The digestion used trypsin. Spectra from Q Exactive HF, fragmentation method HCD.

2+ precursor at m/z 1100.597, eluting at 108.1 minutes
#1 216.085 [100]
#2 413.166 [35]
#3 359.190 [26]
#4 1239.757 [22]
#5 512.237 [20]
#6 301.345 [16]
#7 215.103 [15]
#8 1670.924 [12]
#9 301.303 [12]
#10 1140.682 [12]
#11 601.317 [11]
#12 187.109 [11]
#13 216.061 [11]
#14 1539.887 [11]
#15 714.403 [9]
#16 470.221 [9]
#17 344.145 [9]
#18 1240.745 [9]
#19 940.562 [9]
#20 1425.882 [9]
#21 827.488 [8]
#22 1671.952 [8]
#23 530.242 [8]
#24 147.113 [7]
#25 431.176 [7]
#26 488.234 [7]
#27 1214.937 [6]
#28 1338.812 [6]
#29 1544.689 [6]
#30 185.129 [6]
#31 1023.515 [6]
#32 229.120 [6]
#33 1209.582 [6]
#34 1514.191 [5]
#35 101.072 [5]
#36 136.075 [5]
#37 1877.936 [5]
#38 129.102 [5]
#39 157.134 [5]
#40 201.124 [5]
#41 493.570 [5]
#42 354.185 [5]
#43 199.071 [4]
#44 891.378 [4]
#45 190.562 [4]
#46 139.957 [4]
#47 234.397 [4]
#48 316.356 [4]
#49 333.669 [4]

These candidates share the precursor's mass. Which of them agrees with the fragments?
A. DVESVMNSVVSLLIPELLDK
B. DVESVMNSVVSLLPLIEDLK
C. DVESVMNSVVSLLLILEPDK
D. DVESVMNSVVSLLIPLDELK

Answer: C, DVESVMNSVVSLLLILEPDK. Count of matched b and y ions: 14 for A, 13 for B, 17 for C and 14 for D.

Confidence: almost certain
Assignments:
ion	m/z
y1+	147.11
y3+	359.19
y4+	488.23
y5+	601.32
y6+	714.40
y7+	827.49
y8+	940.56
y10+	1140.68
y11+	1239.76
y12+	1338.81
y13+	1425.88
y14+	1539.89
y15+	1670.92
b2+	215.10
b3+	344.15
b4+	431.18
b5+	530.24
y1-H2O+	129.10
y4-H2O+	470.22
b4-H2O+	413.17
b5-H2O+	512.24
a2+	187.11
internal SL	201.12
internal VE	229.12